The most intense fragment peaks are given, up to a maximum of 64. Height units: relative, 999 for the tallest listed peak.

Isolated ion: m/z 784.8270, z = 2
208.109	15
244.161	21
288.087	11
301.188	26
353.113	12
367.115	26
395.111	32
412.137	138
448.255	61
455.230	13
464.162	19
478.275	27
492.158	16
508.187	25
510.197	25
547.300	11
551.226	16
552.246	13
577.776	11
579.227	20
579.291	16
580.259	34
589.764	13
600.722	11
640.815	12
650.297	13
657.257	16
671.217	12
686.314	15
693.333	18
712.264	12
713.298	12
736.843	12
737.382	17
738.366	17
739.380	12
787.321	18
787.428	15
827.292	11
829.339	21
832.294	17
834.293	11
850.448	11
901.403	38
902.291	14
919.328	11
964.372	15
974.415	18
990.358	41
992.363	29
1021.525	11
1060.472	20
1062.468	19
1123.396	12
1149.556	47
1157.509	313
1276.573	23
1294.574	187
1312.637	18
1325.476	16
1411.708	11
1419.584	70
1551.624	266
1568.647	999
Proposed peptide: C[Carbamidomethyl]NHPC[Carbamidomethyl]YSAMFGPK
Certainty: firm
Modified residues: carbamidomethylation on C1 and carbamidomethylation on C5 | Formula: C67H97N19O19S3 | Calculated mass: 1567.6370 Da | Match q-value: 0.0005 | Organism: Mus musculus | Neutral mass: 1567.639 Da
Fragment annotation: 244.161: y2, 301.188: y3, 395.111: b3-NH3, 412.137: b3, 448.255: y4, 492.158: b4-NH3, 508.187: int. PC[Carbamidomethyl]YS, 579.227: int. PC[Carbamidomethyl]YSA, 579.291: y5, 832.294: b6, 902.291: b7-NH3, 919.328: b7, 990.358: b8, 1060.472: y9, 1157.509: y10, 1276.573: y11-H2O, 1294.574: y11, 1325.476: b11, 1568.647: parent

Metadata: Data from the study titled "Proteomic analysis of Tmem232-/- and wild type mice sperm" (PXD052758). The sample originates from Mus musculus. Recorded for this sample: material: sperm from caudal epididymis; time: 8 weeks old; multiplexed genotypes: Tmem232 knockout and wild type. The peptides come from proteins digested with trypsin. Instrument = timsTOF Pro. The software merged each recognised isotope cluster into one peak at charge 1.